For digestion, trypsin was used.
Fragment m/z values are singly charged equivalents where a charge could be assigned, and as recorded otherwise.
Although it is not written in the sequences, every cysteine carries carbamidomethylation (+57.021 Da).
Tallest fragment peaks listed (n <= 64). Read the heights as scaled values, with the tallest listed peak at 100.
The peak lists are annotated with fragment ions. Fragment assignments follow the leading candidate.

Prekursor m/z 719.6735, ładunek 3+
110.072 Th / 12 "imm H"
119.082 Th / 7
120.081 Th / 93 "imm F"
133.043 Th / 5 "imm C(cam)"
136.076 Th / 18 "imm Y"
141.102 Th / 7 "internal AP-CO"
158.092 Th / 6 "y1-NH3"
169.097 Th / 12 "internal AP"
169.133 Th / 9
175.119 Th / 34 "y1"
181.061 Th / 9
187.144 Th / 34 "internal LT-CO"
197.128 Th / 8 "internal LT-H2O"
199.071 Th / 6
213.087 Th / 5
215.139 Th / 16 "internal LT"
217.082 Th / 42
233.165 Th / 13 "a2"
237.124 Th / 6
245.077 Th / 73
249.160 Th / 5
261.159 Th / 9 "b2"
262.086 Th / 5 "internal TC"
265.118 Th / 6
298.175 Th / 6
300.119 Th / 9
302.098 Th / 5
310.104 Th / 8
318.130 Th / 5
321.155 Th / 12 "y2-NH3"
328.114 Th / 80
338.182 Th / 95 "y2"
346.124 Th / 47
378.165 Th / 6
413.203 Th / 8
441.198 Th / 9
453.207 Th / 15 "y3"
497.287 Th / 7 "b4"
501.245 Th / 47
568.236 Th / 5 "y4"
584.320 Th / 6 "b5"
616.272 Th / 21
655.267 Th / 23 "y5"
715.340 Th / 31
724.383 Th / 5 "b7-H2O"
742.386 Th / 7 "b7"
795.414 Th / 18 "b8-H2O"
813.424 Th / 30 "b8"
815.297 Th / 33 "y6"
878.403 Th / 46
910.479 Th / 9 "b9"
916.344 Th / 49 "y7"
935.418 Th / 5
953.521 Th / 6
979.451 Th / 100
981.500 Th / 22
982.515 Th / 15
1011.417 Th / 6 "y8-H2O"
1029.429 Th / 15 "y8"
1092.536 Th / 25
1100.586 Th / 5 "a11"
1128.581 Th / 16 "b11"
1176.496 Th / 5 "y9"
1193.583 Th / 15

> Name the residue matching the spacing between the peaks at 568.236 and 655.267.
Observed 87.031, residue mass 87.032, matched to serine (S).

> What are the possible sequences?
FIVHSGTAPAFLTCSDDYR, 0.99

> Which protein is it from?
Cleavage stimulation factor 50 kDa subunit (LOC113505538, A0A7E5WVB5, Trichoplusia ni), residues 405 to 423; number of other genes with the same peptide: 1.

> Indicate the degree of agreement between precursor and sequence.
The mass error is -0.5 ppm, as the calculated m/z is 719.6738.

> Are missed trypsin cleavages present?
None were missed.

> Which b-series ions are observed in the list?
b2, b4, b5, b7, b8, b9 and b11.